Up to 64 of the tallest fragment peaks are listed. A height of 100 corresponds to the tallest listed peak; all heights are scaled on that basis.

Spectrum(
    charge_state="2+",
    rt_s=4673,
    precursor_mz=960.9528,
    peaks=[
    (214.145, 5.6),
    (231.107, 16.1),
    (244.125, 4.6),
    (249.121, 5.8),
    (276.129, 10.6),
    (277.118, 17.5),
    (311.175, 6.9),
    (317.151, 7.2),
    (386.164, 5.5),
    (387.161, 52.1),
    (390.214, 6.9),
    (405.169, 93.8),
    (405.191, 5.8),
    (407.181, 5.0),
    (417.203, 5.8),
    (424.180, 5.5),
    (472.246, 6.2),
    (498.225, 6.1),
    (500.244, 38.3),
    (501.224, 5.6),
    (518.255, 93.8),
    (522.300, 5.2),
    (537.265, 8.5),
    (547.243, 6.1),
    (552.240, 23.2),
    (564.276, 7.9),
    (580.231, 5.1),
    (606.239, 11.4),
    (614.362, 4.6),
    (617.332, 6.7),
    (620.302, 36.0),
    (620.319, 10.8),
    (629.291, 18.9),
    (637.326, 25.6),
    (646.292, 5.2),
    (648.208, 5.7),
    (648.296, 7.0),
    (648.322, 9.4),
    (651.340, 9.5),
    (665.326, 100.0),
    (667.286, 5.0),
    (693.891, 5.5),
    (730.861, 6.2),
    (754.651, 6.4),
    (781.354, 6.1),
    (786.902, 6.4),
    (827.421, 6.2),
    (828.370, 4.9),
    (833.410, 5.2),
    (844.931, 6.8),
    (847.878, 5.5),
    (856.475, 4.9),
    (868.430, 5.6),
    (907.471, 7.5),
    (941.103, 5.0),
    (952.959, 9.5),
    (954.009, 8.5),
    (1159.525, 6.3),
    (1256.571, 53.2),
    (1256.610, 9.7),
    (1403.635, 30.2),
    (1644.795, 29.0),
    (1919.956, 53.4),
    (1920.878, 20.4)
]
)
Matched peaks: 522.300 (y4) | 651.340 (y5 +E) | 1159.525 (y9) | 1256.571 (y10 +P) | 1403.635 (y11 +F) | 1644.795 (y13 +QL) | 277.118 (b2 +EF) | 405.169 (b3 +Q) | 518.255 (b4 +L) | 665.326 (b5 +F) | 387.161 (b3-18) | 500.244 (b4-18) | 501.224 (b4-17) | 648.296 (b5-17) | 249.121 (a2) | 637.326 (a5) | 1920.878 (parent) | 606.239 (internal-PEYTD)
Proposed peptides:
1) EFQLFPEYTDELYAR: 0.99
PTMs: none | Formula: C90H125N19O28 | Monoisotopic mass: 1919.8941 Da | Precursor error: -1.6 ppm | Share of listed intensity explained: 59% | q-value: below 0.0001 | Observed mass: 1919.891 Da | Order taken from the database: E1-F2, E7-D10, L12-R15

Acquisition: The protein sample was treated with trypsin for digestion.